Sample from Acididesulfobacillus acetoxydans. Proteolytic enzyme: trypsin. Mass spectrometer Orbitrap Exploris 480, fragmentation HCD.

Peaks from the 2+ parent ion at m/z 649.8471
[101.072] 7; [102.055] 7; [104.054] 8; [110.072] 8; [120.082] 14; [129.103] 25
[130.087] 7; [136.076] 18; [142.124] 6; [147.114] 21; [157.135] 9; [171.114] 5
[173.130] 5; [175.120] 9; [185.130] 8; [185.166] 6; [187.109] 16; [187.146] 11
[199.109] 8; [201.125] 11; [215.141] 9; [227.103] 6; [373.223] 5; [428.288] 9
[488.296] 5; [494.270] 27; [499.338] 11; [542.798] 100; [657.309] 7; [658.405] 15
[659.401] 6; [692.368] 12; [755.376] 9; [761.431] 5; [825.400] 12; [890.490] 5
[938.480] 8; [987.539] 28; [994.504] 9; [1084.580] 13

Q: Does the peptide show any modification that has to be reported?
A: No modification to report.

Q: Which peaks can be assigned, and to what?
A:
  542.798 y9 2+
  987.539 y8
  494.270 y8 2+
  129.103 y1-H2O
  147.114 y1
  187.109 a2
  120.082 F immonium
  1084.580 y9
  428.288 y4
  157.135 int(AL-CO)
  199.109 int(PE-CO)
  185.130 int(AL)
  130.087 y1-NH3
  657.309 int(PPEFW)
  102.055 E immonium
  227.103 int(PE)
  761.431 y6
  890.490 y7

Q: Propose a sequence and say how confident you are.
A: DVPPEFWPALK, 99%